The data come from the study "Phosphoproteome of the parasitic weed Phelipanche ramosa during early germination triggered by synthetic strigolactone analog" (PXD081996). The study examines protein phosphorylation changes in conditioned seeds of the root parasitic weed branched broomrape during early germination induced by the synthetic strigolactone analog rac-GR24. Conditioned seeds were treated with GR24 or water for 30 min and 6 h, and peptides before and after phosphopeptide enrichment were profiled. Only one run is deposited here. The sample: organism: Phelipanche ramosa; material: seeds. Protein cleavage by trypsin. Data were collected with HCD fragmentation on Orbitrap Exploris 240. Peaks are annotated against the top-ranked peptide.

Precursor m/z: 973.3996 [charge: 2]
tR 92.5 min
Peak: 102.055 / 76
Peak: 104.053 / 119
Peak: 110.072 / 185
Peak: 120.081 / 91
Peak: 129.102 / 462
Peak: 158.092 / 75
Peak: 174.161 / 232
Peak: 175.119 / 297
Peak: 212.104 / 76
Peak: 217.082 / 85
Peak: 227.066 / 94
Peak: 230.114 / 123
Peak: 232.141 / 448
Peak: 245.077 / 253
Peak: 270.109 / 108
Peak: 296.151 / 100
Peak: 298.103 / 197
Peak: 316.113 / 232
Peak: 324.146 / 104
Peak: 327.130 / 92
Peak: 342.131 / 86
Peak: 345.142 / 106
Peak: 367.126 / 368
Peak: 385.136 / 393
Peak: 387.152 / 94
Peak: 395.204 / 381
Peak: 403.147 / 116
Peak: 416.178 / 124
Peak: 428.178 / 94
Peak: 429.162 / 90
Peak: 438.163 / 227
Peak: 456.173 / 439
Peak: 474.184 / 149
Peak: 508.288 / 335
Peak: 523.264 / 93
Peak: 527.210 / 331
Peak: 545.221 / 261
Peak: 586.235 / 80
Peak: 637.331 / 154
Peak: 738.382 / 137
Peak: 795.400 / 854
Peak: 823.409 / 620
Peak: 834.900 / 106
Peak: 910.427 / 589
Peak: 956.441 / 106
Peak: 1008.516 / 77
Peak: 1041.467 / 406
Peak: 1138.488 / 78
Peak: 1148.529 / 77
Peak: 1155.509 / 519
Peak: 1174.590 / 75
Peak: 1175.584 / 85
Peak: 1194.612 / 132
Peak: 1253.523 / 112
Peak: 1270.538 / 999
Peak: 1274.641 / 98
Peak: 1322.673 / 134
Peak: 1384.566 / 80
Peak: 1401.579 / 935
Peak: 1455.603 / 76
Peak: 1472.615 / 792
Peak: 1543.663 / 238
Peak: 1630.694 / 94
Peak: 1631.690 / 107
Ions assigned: nothing assigned
Proposed sequence: not identified
Precursor neutral mass: 1944.785 Da